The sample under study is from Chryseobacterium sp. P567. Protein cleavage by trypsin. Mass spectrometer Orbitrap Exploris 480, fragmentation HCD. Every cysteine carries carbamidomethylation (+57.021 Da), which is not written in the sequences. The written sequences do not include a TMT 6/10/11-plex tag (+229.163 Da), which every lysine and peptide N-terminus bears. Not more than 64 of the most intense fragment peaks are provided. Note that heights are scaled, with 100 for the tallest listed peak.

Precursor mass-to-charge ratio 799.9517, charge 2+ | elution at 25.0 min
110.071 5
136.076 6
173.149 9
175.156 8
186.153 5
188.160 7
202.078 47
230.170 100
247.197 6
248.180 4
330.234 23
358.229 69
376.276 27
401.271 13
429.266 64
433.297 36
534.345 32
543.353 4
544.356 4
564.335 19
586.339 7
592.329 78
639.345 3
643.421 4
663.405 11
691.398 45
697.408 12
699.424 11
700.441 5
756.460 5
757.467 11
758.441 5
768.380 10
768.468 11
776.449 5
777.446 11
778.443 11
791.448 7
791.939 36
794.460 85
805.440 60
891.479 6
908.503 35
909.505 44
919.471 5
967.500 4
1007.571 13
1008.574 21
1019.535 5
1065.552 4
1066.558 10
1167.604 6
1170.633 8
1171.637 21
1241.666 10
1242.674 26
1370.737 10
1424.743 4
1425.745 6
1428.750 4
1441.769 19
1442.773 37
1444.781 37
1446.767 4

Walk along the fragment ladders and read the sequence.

The precursor at m/z 799.9517 with charge 2+ has a neutral mass of 1597.889 Da.

y-ion ladder, read starting at the C-terminus, from H2O plus a proton (19.018):
y1 376.276: +357.258 = K(+229.16)
y2 433.297: +57.021 = G
y3 534.345: +101.048 = T
y4 697.408: +163.063 = Y
y5 794.460: +97.052 = P
y6 908.503: +114.043 = N
y7 1007.571: +99.068 = V
y8 1170.633: +163.062 = Y
y9 1241.666: +71.033 = A
From the last y ion up to MH+: 357.23 = Q with the terminal +229.16

For the b series, read from the N-terminus and start from a proton (1.007):
b1 358.229: +357.222 = Q with the terminal +229.16
b2 429.266: +71.037 = A
b3 592.329: +163.063 = Y
b4 691.398: +99.069 = V
b5 805.440: +114.042 = N
b7 1065.552: +260.112 = possibly L/I + M(+15.99), or P + Y
Beyond the last b ion, up to the whole peptide (MH+, less water): 515.33 = an unread stretch

Calculated mass 1597.887 Da; matched peptide QAYVNPYTGK.

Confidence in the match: 99%
Matched peaks:
230.170,intact tag
794.460,y5
592.329,b3
358.229,b1
429.266,b2
805.440,b5
691.398,b4
433.297,y2
908.503,y6
534.345,y3
376.276,y1
330.234,a1
564.335,a3
1007.571,y7
401.271,a2
697.408,y4
663.405,a4
777.446,a5
1241.666,y9
1170.633,y8
891.479,y6-NH3
136.076,immonium Y
776.449,y5-H2O
1065.552,b7